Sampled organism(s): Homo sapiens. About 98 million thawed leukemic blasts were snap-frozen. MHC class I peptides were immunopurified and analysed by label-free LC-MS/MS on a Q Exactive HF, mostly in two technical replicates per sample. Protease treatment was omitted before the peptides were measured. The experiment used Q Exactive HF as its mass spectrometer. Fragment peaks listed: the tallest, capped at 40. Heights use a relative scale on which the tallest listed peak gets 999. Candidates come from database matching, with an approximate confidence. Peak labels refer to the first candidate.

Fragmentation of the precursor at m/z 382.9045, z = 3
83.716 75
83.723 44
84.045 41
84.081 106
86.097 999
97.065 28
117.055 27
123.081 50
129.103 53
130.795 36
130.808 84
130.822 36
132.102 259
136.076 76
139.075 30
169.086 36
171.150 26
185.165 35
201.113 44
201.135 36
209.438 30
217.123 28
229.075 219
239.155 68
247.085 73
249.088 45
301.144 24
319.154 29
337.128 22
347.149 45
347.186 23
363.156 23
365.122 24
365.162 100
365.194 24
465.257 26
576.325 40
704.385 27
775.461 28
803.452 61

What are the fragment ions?
132.102,y1 +L
576.325,b4
704.385,b5 +Q
803.452,b6 +V
775.461,a6
84.045,immonium Q-NH3
84.081,immonium K-NH3
86.097,immonium L/I
136.076,immonium Y

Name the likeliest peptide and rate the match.
YRQKQVVIL (almost certain)

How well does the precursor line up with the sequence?
The m/z should be 382.9046 in theory, so the error is -0.4 ppm.